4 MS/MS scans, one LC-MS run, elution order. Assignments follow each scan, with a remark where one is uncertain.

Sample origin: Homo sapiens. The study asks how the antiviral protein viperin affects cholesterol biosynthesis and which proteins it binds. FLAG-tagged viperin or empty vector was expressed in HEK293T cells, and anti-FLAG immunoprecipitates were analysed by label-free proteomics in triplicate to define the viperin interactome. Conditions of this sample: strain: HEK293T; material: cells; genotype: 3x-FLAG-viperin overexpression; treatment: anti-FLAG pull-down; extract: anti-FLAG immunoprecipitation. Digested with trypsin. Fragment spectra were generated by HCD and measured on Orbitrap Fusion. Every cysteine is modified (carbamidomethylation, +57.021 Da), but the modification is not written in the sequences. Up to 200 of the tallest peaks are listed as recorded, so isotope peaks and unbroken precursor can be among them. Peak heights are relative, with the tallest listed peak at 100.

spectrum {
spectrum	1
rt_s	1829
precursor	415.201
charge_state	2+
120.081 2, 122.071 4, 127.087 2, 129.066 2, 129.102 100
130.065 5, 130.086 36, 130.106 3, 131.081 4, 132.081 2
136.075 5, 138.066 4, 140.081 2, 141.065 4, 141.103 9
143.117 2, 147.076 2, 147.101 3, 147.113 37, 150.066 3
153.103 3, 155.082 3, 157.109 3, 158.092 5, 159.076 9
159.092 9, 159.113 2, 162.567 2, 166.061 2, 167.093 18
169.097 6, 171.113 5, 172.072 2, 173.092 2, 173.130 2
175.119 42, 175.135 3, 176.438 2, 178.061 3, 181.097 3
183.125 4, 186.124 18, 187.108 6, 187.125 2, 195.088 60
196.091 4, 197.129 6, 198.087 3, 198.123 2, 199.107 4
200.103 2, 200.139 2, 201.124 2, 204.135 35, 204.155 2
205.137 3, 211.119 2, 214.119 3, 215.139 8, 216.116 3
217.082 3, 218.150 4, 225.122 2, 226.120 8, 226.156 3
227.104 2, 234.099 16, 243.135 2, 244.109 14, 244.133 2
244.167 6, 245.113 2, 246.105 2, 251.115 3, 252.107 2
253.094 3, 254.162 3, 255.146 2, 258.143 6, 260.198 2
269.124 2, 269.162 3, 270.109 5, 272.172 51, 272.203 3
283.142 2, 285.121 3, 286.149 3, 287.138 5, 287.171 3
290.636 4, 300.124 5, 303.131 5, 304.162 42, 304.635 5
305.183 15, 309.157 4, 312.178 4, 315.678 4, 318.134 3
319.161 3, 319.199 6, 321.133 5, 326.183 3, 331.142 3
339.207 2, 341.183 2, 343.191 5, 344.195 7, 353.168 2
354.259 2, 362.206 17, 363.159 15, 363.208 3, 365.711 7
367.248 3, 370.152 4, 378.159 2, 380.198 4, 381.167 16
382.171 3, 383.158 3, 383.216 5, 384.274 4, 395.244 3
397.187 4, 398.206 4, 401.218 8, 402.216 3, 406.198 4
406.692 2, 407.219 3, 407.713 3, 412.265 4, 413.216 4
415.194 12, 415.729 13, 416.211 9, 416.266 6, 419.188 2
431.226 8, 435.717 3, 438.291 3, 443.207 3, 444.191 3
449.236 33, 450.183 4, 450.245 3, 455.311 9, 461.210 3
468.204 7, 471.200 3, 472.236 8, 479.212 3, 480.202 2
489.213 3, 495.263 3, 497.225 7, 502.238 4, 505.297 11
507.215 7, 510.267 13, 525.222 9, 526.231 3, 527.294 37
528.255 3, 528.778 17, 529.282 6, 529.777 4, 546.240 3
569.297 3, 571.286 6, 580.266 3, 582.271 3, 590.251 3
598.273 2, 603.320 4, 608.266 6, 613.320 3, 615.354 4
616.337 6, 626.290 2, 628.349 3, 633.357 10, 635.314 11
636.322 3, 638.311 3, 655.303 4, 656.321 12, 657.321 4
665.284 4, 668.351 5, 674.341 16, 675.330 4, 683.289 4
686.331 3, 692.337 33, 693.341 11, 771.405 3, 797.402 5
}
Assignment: HGWSGTGK (0.99)
Intensity explained: 41%
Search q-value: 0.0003
Neutral mass: 828.387 Da
What each peak is: 129.102 = y_1-18 | 130.086 = y_1-17 | 130.106 = y_1-18 M+1 | 147.113 = y_1 | 159.092 = Imm-W | 167.093 = a_2 | 173.092 = y_4-17(2+) | 186.124 = y_2-18 | 187.108 = y_2-17 | 187.125 = y_2-18 M+1 | 195.088 = b_2 | 196.091 = b_2 M+1 | 204.135 = y_2 | 205.137 = y_2 M+1 | 216.116 = y_5-18(2+) | 225.122 = y_5(2+) | 287.171 = y_3-18 | 303.131 = SGTG internal | 304.635 = b_6-18(2+) | 305.183 = y_3 | 309.157 = y_6-18(2+) | 331.142 = GWS internal | 344.195 = y_4-18 | 362.206 = y_4 | 363.159 = b_3-18 | 363.208 = y_4 M+1 | 381.167 = b_3 | 382.171 = b_3 M+1 | 406.198 = precursor-18(2+) | 406.692 = precursor-17(2+) | 431.226 = y_5-18 | 449.236 = y_5 | 468.204 = b_4 | 497.225 = a_5 | 507.215 = b_5-18 | 525.222 = b_5 | 635.314 = y_6 | 636.322 = y_6 M+1 | 665.284 = b_7-18 | 683.289 = b_7 | 692.337 = y_7 | 693.341 = y_7 M+1

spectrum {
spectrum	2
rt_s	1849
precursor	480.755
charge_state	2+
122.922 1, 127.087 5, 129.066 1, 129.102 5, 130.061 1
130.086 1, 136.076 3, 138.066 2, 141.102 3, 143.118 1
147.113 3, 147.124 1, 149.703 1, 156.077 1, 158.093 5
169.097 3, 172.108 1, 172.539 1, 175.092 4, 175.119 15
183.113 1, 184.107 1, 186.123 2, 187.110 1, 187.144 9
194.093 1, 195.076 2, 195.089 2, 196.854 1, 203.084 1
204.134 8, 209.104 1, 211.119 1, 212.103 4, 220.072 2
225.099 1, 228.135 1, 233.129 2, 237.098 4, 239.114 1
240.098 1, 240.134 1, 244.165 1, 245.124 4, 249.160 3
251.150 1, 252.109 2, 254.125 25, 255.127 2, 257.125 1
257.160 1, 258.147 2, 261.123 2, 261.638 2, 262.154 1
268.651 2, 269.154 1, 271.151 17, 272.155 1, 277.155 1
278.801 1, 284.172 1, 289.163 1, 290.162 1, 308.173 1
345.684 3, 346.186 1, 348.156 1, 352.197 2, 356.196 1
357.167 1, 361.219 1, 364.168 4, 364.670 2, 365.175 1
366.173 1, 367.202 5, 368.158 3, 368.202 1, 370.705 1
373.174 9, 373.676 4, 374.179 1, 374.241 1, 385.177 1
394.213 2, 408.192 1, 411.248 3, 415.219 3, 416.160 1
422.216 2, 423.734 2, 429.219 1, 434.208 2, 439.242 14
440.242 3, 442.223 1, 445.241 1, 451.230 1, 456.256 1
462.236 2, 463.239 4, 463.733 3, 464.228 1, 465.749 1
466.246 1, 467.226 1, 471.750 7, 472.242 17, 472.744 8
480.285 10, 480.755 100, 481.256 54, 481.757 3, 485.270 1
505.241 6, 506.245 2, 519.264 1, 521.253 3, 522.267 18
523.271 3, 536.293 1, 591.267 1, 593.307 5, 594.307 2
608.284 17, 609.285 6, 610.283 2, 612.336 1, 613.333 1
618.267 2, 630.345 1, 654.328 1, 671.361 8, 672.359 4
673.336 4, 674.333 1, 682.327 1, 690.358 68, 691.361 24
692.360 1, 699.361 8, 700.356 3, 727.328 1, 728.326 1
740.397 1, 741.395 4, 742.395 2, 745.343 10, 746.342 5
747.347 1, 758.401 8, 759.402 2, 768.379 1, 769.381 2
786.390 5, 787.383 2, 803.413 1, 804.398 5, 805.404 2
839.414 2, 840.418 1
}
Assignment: NRPAPYSR (0.99)
Intensity explained: 65%
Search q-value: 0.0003
Neutral mass: 959.495 Da
What each peak is: 136.076 = Imm-Y | 141.102 = PA-28 internal | 158.093 = y_1-17 | 169.097 = PA internal | 175.119 = y_1 | 211.119 = b_4-18(2+) | 233.129 = PY-28 internal | 245.124 = y_2-17 | 254.125 = b_2-17 | 255.127 = b_2-17 M+1 | 261.123 = PY internal | 261.638 = y_4(2+) | 262.154 = y_2 | 268.651 = b_5(2+) | 269.154 = b_5(2+) M+1 | 271.151 = b_2 | 272.155 = b_2 M+1 | 345.684 = y_6(2+) | 346.186 = y_6(2+) M+1 | 348.156 = PYS internal | 408.192 = y_3-17 | 411.248 = a_4 | 415.219 = y_7-17(2+) | 422.216 = b_4-17 | 423.734 = y_7(2+) | 439.242 = b_4 | 440.242 = b_4 M+1 | 471.750 = precursor-18(2+) | 472.242 = precursor-17(2+) | 472.744 = precursor-17(2+) M+1 | 480.755 = precursor(2+) | 481.256 = precursor(2+) M+1 | 481.757 = precursor(2+) M+2 | 505.241 = y_4-17 | 506.245 = y_4-17 M+1 | 519.264 = b_5-17 | 522.267 = y_4 | 523.271 = y_4 M+1 | 536.293 = b_5 | 593.307 = y_5 | 594.307 = y_5 M+1 | 671.361 = a_6 | 672.359 = a_6 M+1 | 673.336 = y_6-17 | 682.327 = b_6-17 | 690.358 = y_6 | 691.361 = y_6 M+1 | 692.360 = y_6 M+2 | 699.361 = b_6 | 768.379 = b_7-18 | 786.390 = b_7

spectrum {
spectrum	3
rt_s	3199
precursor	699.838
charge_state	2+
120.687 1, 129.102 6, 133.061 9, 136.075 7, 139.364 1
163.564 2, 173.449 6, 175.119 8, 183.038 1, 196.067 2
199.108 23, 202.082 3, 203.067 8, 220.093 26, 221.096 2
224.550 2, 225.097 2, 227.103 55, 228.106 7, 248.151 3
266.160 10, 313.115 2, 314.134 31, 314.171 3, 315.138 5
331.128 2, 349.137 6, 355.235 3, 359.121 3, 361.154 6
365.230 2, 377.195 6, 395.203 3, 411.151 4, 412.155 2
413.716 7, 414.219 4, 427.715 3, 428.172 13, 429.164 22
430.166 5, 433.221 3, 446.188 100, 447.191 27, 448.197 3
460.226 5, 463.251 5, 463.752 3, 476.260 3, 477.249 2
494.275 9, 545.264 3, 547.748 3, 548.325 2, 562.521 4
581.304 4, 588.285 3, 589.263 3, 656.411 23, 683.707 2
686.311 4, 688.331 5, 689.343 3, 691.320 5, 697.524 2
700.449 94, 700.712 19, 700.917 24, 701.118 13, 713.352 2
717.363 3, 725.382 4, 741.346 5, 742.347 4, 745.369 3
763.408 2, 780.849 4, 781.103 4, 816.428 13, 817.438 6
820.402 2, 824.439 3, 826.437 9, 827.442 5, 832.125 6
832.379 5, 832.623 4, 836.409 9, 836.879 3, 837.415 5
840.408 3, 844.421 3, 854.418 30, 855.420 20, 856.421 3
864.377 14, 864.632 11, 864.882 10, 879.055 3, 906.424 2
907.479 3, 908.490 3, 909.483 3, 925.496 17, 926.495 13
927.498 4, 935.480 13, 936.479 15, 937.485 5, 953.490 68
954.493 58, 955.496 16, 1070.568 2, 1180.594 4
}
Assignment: HKEVSCLVPESN (0.99)
Intensity explained: 62%
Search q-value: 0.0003
Neutral mass: 1397.661 Da
What each peak is: 133.061 = y_1 | 199.108 = PE-28 internal | 202.082 = y_2-18 | 203.067 = y_2-17 | 220.093 = y_2 | 221.096 = y_2 M+1 | 227.103 = PE internal | 228.106 = PE internal M+1 | 248.151 = b_2-18 | 266.160 = b_2 | 314.134 = PES internal | 315.138 = PES internal M+1 | 331.128 = y_3-18 | 349.137 = y_3 | 361.154 = SCL internal | 377.195 = b_3-18 | 395.203 = b_3 | 427.715 = b_7(2+) | 428.172 = y_4-18 | 429.164 = y_4-17 | 430.166 = y_4-17 M+1 | 446.188 = y_4 | 447.191 = y_4 M+1 | 448.197 = y_4 M+2 | 460.226 = VSCL internal | 476.260 = b_4-18 | 477.249 = b_8(2+) | 494.275 = b_4 | 545.264 = y_5 | 581.304 = b_5 | 691.320 = precursor-17(2+) | 741.346 = b_6 | 742.347 = b_6 M+1 | 836.409 = b_7-18 | 837.415 = b_7-18 M+1 | 854.418 = b_7 | 855.420 = b_7 M+1 | 856.421 = b_7 M+2 | 925.496 = a_8 | 926.495 = a_8 M+1 | 927.498 = a_8 M+2 | 935.480 = b_8-18 | 936.479 = b_8-18 M+1 | 937.485 = b_8-18 M+2 | 953.490 = b_8 | 954.493 = b_8 M+1 | 955.496 = b_8 M+2

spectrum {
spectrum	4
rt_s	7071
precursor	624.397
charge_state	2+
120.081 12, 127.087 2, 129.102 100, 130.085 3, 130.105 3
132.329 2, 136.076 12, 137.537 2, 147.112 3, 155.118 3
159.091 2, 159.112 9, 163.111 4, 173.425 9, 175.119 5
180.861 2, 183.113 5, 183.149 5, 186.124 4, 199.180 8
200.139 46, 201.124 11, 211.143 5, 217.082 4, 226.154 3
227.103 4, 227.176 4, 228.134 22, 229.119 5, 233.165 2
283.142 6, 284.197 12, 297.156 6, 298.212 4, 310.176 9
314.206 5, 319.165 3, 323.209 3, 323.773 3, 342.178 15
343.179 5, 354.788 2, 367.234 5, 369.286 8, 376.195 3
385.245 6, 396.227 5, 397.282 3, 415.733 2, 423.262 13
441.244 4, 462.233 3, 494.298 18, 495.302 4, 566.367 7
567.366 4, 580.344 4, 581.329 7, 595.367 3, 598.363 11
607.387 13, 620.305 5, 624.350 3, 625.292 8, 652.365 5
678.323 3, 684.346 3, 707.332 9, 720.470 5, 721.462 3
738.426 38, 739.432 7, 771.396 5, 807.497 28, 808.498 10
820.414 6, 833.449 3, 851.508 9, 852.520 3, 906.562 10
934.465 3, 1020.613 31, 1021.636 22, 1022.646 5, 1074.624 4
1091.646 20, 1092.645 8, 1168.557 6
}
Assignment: none found
Neutral mass: 1246.779 Da